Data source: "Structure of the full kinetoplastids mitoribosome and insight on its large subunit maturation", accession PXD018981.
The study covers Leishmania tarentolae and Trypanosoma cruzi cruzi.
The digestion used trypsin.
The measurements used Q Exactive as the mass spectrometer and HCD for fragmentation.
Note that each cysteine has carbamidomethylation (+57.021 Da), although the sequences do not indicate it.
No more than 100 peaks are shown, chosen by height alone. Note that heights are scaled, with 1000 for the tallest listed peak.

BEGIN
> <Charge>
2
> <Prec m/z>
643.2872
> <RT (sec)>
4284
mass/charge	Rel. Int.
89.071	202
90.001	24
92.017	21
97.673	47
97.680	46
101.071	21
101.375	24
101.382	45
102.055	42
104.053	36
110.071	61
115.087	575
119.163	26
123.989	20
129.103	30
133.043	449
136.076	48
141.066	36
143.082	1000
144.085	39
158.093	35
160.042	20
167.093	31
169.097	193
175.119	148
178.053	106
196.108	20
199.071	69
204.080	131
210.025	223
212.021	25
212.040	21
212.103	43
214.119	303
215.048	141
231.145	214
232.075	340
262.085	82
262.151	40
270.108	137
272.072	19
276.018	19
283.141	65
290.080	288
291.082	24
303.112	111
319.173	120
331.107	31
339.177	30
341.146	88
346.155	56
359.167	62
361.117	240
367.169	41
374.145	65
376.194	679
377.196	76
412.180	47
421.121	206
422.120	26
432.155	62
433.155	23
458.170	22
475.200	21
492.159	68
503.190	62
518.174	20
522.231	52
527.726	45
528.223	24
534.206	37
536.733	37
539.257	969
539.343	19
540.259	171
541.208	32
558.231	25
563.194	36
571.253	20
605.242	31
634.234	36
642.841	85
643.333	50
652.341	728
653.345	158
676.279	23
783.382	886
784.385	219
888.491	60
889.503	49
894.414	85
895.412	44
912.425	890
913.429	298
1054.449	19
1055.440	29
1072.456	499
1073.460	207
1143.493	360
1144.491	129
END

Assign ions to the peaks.
175.119: y1+
262.151: y2+
319.173: y3+
376.194: y4+
539.257: y5+
652.341: y6+
783.382: y7+
912.425: y8+
1072.456: y9+
536.733: y9++
1143.493: y10+
143.082: b2+
214.119: b3+
374.145: b4+
503.190: b5+
634.234: b6+
158.093: y1-NH3+
359.167: y4-NH3+
522.231: y5-NH3+
894.414: y8-H2O+
1054.449: y9-H2O+
527.726: y9-H2O++
196.108: b3-H2O+
115.087: a2+
346.155: a4+
475.200: a5+
204.080: int AC-CO
232.075: int AC
262.085: int CE-CO
272.072: int CE-H2O
290.080: int CE
303.112: int AAC
361.117: int ACE
421.121: int CEM
432.155: int AACE
492.159: int ACEM
534.206: int CEML
102.055: immonium E
104.053: immonium M
133.043: immonium C(cam)
136.076: immonium Y
144.085: b2+ iso1
291.082: int CE iso1
377.196: y4+ iso1
422.120: int CEM iso1
433.155: int AACE iso1
528.223: y9-H2O++ iso1
540.259: y5+ iso1
653.345: y6+ iso1
784.385: y7+ iso1
895.412: y8-H2O+ iso1
913.429: y8+ iso1
1073.460: y9+ iso1
1144.491: y10+ iso1

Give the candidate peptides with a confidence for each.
{"AAACEMLYGGSR": 0.99}